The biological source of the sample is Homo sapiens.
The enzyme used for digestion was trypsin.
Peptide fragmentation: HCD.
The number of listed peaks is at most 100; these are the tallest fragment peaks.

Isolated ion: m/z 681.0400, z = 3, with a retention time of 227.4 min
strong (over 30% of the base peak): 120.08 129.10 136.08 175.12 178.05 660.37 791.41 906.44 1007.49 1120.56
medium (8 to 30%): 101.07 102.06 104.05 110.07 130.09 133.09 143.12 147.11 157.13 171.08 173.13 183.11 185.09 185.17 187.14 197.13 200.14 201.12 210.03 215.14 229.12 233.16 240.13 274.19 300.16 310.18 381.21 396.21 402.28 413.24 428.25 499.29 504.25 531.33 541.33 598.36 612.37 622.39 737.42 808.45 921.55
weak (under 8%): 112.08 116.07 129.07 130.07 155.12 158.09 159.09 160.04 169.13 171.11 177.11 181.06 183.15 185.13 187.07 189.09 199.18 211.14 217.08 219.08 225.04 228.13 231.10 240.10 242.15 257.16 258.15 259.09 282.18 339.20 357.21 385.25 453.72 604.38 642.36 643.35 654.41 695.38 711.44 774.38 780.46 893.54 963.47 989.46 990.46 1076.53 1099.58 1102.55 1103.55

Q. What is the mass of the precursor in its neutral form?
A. First m/z − 1.00728, then × 3: 2040.098 Da.

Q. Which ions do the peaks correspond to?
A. y1 175.12, y2 274.19, y3 402.28, y4 531.33, y5 660.37, y6 791.41, y6 2+ 396.21, y7 906.44, y7 2+ 453.72, y8 1007.49, y8 2+ 504.25, y9 1120.56, b3 310.18, b4 381.21, b6 622.39, b7 737.42, b8 808.45, b9 921.55, y1-NH3 158.09, y2-NH3 257.16, y5-H2O 642.36, y5-NH3 643.35, y6-NH3 774.38, y8-H2O 989.46, y8-NH3 990.46, y9-H2O 1102.55, y9-NH3 1103.55, b6-H2O 604.38, a2 183.11, a3 282.18, a8 780.46, VA-CO internal 143.12, AI-CO internal 157.13, VA internal 171.11, AI internal 185.13, DA internal 187.07, LT-CO internal 187.14, TD-CO internal 189.09, LT-H2O internal 197.13, AK internal 200.14, LD-CO internal 201.12, LT internal 215.14, TD internal 217.08, LD internal 229.12, EE-CO internal 231.10, EK-H2O internal 240.13, EK internal 258.15, EE internal 259.09, LDA internal 300.16, KLD internal 357.21, LDAI internal 413.24, AKLD internal 428.25, imm Q 101.07, imm E 102.06, imm M 104.05

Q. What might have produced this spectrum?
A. (pyro)-QVVAKLDAILTDMEEKVR
P(correct): 0.99

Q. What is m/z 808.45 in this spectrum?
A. Assignment for m/z 808.45: b8, i.e. the first 8 residues (QVVAKLDA), charge 1+.

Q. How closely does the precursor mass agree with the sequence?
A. Error +2.8 ppm vs. calculated m/z 681.0381.

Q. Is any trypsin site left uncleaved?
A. No cut occurred after K5 and K16, so the count is 2.